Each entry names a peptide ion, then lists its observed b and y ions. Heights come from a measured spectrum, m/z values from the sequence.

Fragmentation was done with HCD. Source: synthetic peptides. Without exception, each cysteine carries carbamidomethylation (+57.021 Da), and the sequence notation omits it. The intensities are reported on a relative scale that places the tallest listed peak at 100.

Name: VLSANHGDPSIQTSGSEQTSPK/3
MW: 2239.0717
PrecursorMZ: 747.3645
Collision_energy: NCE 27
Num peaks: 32
147.113 6 y1
213.160 20 b2
244.166 25 y2
300.192 3 b3
331.198 18 y3
432.245 9 y4
460.720 5 y9^2+
489.736 11 b10^2+
511.243 11 y10^2+
546.278 6 b11^2+
560.304 10 y5
575.273 10 y11^2+
610.307 19 b12^2+
622.331 4 b6
631.815 4 y12^2+
660.831 18 b13^2+
689.346 13 y6
704.347 5 b14^2+
723.857 17 y14^2+
776.378 23 y7
794.379 47 b8
833.400 78 y8
891.432 2 b9
920.432 81 y9
978.464 46 b10
1014.467 17 y20^2+
1021.480 100 y10
1091.548 53 b11
1149.538 41 y11
1219.607 15 b12
1262.622 3 y12
1320.654 4 b13

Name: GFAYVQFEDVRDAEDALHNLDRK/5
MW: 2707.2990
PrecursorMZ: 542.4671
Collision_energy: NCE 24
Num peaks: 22
205.097 15 b2
276.134 15 b3
303.214 2 y2
391.717 4 y6^2+
439.198 11 b4
448.259 1 y7^2+
483.778 6 y8^2+
518.266 2 y13^3+
538.266 14 b5
541.291 5 y9^2+
551.289 22 y14^3+
589.631 31 y15^3+
605.812 1 y10^2+
632.645 41 y16^3+
645.368 4 y5
666.325 6 b6
681.668 100 y17^3+
724.354 31 y18^3+
757.377 21 y19^3+
782.427 2 y6
811.731 1 y20^3+
813.393 1 b7

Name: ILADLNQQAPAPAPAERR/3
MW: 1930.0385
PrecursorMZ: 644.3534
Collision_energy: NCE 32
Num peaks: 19
175.119 4 y1
227.175 16 b2
298.213 2 b3
331.220 3 y2
398.725 2 y7^2+
413.239 4 b4
482.770 9 y9^2+
518.288 9 y10^2+
531.300 2 y4
582.318 7 y11^2+
628.353 1 y5
646.347 8 y12^2+
703.368 19 y13^2+
759.910 32 y14^2+
796.442 1 y7
817.424 23 y15^2+
852.942 100 y16^2+
909.484 26 y17^2+
964.532 2 y9

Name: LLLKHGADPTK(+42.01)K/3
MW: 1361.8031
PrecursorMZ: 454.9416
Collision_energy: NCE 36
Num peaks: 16
147.113 14 y1
227.175 17 b2
258.163 8 y4^2+
317.218 43 y2
418.266 18 y3
448.235 48 y8^2+
512.283 10 y9^2+
515.319 100 y4
568.825 8 y10^2+
625.367 5 y11^2+
630.346 8 y5
701.383 6 y6
758.404 41 y7
848.499 3 b8
895.463 29 y8
1023.558 3 y9

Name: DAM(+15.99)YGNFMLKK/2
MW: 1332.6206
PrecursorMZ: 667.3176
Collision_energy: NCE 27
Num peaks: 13
147.113 26 y1
187.071 37 b2
275.208 26 y2
334.107 47 b3
388.292 11 y3
519.332 11 y4
574.286 100 y9^2+
609.804 42 y10^2+
666.401 5 y5
780.444 11 y6
837.465 63 y7
1000.528 74 y8
1147.564 16 y9

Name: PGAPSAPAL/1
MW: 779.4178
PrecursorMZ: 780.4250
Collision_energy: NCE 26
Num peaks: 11
226.119 6 b3
300.192 18 y3
323.171 4 b4
371.229 4 y4
410.203 7 b5
481.241 100 b6
555.314 48 y6
578.293 5 b7
626.351 8 y7
649.330 12 b8
683.372 1 y8